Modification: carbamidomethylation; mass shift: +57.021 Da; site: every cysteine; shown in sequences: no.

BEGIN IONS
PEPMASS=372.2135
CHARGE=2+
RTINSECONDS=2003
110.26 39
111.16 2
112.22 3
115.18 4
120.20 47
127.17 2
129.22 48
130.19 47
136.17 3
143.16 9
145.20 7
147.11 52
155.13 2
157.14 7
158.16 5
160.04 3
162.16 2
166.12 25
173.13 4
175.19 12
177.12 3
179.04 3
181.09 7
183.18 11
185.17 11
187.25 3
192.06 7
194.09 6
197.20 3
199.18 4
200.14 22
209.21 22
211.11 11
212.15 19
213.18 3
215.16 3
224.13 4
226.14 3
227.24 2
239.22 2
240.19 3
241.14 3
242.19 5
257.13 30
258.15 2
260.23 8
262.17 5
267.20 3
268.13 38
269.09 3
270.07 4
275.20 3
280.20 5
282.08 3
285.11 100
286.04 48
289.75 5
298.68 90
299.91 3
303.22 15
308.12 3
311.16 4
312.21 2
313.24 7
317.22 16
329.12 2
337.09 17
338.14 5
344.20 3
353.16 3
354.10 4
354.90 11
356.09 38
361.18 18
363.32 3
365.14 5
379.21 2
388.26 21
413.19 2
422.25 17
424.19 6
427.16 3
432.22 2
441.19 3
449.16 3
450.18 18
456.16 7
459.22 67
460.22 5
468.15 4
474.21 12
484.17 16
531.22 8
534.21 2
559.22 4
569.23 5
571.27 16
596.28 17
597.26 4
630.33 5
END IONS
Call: FHAAGLK (secure)
Explained intensity: 38% | Bond coverage: 6 of 6 | Measured neutral mass: 742.412 Da | Residues the ladder does not order: none
Peaks accounted for: [(147.11, "y1"), (242.19, "y2-18"), (257.13, "a2"), (260.23, "y2"), (285.11, "b2"), (298.68, "y6^2"), (317.22, "y3"), (356.09, "b3"), (388.26, "y4"), (427.16, "b4"), (459.22, "y5"), (460.22, "y5 iso1"), (484.17, "b5"), (596.28, "y6")]

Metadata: Sample organism: Salmonella phage SPN3US. The digesting enzyme was trypsin. Recorded on Orbitrap Fusion Lumos. Fragments were measured at unit resolution, so match them within 0.5 m/z.